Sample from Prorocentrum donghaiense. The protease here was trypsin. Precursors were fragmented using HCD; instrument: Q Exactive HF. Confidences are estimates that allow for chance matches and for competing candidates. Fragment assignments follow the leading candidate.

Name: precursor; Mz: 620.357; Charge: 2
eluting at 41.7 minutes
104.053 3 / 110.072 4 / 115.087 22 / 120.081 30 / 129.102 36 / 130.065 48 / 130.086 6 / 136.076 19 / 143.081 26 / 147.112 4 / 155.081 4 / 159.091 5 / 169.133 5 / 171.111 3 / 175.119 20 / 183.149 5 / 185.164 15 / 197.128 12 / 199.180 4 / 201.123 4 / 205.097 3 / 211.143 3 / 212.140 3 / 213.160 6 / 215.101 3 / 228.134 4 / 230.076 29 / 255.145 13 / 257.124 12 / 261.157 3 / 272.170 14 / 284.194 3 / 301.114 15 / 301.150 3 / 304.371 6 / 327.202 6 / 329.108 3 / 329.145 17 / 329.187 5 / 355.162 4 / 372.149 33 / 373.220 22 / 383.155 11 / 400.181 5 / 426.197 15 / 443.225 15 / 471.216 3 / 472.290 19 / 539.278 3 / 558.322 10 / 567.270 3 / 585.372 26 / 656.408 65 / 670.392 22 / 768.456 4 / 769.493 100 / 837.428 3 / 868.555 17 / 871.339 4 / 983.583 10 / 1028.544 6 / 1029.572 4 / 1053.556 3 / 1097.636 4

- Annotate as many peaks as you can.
  175.119 [y1 +R] | 272.170 [y2 +P] | 373.220 [y3 +T] | 472.290 [y4 +V] | 585.372 [y5 +L] | 656.408 [y6 +A] | 769.493 [y7 +L] | 868.555 [y8 +V] | 983.583 [y9 +D] | 1097.636 [y10 +N] | 143.081 [b2 +AA] | 257.124 [b3 +N] | 372.149 [b4 +D] | 471.216 [b5 +V] | 255.145 [y2-NH3] | 567.270 [b6-NH3] | 115.087 [a2] | 443.225 [a5] | 185.164 [int VL-CO] | 201.123 [int VT] | 213.160 [int VL] | 215.101 [int DV] | 230.076 [int ND] | 284.194 [int VLA] | 301.114 [int AND] | 329.145 [int NDV] | 400.181 [int ANDV]

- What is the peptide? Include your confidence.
  AANDVLALVTPR (prob. 99%)